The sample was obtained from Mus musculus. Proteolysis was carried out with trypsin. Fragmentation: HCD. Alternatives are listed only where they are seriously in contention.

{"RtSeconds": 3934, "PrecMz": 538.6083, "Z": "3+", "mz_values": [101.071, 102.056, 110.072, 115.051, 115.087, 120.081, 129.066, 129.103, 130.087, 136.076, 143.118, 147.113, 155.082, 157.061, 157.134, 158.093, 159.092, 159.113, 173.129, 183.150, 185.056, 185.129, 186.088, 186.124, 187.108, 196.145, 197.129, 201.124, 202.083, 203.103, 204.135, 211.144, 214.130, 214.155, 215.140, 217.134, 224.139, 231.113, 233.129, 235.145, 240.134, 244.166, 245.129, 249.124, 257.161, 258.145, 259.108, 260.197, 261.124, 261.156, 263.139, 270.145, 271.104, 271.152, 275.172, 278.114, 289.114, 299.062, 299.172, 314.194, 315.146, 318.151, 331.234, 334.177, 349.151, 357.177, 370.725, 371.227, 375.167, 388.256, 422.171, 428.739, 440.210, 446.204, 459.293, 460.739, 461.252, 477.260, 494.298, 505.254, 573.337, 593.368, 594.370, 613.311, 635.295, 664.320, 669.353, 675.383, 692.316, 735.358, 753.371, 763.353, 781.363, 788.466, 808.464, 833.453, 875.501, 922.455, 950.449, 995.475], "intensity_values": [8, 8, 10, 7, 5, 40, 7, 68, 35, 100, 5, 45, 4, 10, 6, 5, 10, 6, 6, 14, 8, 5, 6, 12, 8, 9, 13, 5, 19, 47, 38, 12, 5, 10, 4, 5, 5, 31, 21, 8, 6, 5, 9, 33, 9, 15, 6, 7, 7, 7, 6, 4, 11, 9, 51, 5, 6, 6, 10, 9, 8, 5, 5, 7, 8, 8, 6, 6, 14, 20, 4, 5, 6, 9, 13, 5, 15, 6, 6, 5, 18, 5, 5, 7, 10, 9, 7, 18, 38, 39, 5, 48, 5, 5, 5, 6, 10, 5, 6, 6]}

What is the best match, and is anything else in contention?
EFYGRGAPYNALAGK (confidence 99%)

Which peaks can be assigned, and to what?
- 101.071: GA-CO internal
- 102.056: a1
- 120.081: Imm-F
- 129.066: GA internal
- 129.103: y1-H2O
- 130.087: y1-NH3
- 136.076: Imm-Y
- 147.113: y1
- 157.134: AL-CO internal
- 158.093: NA-CO internal
- 185.129: AL internal
- 186.088: NA internal
- 186.124: y2-H2O
- 187.108: y2-NH3
- 204.135: y2
- 214.130: GR internal
- 233.129: PY-CO internal
- 249.124: a2
- 257.161: y3-H2O
- 258.145: y3-NH3
- 259.108: b2-H2O
- 261.124: PY internal
- 271.152: GRG internal
- 275.172: y3
- 278.114: YN internal
- 299.172: NAL internal
- 318.151: b5-H2O++
- 349.151: YNA internal
- 371.227: y4-NH3
- 375.167: PYN internal
- 388.256: y4
- 422.171: b3-H2O
- 446.204: APYN internal
- 459.293: y5
- 573.337: y6
- 635.295: b5-H2O
- 669.353: y13++
- 692.316: b6-H2O
- 753.371: a7
- 763.353: b7-H2O
- 781.363: b7
- 833.453: y8

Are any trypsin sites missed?
Cleavage was missed after R5, for a total of 1.

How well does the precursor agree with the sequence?
The deviation from the calculated m/z of 538.6072 is +2.0 ppm.

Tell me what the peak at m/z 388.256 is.
m/z 388.256 corresponds to y4, i.e. the last 4 residues (LAGK), charge 1+.